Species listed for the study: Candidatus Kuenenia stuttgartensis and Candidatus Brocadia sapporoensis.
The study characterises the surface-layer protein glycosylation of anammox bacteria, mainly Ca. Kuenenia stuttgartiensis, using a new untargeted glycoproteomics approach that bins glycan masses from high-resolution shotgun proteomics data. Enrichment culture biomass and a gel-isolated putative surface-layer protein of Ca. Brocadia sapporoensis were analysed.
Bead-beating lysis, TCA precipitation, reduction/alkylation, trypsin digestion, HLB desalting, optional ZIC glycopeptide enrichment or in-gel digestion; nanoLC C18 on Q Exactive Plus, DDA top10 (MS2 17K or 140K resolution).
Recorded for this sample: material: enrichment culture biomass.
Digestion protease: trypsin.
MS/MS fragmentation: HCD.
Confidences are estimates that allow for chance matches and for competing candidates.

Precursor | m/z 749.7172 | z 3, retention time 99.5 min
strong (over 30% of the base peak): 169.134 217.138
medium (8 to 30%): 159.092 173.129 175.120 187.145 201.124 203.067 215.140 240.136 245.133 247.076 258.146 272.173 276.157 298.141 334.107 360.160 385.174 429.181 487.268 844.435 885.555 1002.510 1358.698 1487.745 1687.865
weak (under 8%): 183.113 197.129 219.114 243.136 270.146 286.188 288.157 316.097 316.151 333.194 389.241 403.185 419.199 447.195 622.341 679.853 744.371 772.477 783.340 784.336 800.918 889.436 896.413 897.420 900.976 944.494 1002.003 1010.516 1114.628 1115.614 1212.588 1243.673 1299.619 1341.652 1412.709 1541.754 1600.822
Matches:
  LMDSISLEDENDIRNLLEK (confident, 99%)
Modified residues: none
Calculated mass: 2246.1100 Da
Matched intensity: 63%
Bond coverage: 13 of 18
Ions assigned: 173.129 (internal-SI-CO) | 183.113 (internal-SI-H2O) | 201.124 (internal-SI) | 203.067 (internal-DS) | 215.140 (internal-LE-CO) | 217.138 (a2) | 243.136 (internal-LE) | 245.133 (b2) | 247.076 (internal-MD) | 258.146 (y2-H2O) | 270.146 (internal-SIS-H2O) | 276.157 (y2) | 288.157 (internal-SIS) | 298.141 (internal-DSI-H2O) | 316.097 (internal-MDS-H2O) | 316.151 (internal-DSI) | 334.107 (internal-MDS) | 360.160 (b3) | 389.241 (y3) | 403.185 (internal-DSIS) | 419.199 (a4) | 429.181 (b4-H2O) | 447.195 (b4) | 622.341 (y10++) | 679.853 (y11++) | 744.371 (y12++) | 772.477 (y6) | 800.918 (y13++) | 844.435 (y14++) | 885.555 (y7) | 889.436 (b8) | 900.976 (y15++) | 944.494 (y16++) | 1002.003 (y17++) | 1002.510 (y17++ isotope) | 1114.628 (y9) | 1243.673 (y10) | 1358.698 (y11) | 1487.745 (y12) | 1600.822 (y13) | 1687.865 (y14)